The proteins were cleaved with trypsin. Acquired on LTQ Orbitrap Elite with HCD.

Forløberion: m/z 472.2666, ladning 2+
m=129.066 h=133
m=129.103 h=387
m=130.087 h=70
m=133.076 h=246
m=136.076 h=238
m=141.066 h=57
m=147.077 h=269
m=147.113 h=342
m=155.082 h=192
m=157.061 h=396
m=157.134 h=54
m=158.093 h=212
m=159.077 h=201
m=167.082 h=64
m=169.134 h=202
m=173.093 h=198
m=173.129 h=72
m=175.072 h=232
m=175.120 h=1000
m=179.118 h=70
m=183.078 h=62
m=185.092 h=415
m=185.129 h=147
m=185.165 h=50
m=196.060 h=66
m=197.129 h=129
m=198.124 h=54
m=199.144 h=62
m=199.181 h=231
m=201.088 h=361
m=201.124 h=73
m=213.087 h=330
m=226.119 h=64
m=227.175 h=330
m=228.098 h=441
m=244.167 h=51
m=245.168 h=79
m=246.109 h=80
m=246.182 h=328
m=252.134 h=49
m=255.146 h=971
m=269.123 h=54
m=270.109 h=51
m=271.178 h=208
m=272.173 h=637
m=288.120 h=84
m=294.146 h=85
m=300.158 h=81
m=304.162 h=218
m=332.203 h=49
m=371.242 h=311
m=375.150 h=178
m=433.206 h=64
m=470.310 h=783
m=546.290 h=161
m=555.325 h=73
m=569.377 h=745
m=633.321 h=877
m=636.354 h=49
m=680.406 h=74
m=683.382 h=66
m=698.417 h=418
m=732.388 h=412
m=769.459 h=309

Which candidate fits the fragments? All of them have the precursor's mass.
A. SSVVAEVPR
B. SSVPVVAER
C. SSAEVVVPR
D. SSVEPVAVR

C, peptide SSAEVVVPR. Looking at matched b and y ions, we get 5 for A, 4 for B, 10 for C and 4 for D.

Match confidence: confident, 99%
Annotation: 141.066 internal-SA-H2O, 147.077 a2, 157.061 b2-H2O, 158.093 y1-NH3, 159.077 internal-SA, 169.134 internal-VP-CO, 173.093 internal-AE-CO, 175.072 b2, 175.120 y1, 183.078 internal-AE-H2O, 197.129 internal-VP, 199.144 internal-VV, 201.088 internal-AE, 228.098 b3-H2O, 246.109 b3, 255.146 y2-NH3, 270.109 internal-SAE-H2O, 272.173 y2, 288.120 internal-SAE, 300.158 internal-AEV, 371.242 y3, 375.150 b4, 470.310 y4, 569.377 y5, 680.406 y6-H2O, 698.417 y6, 769.459 y7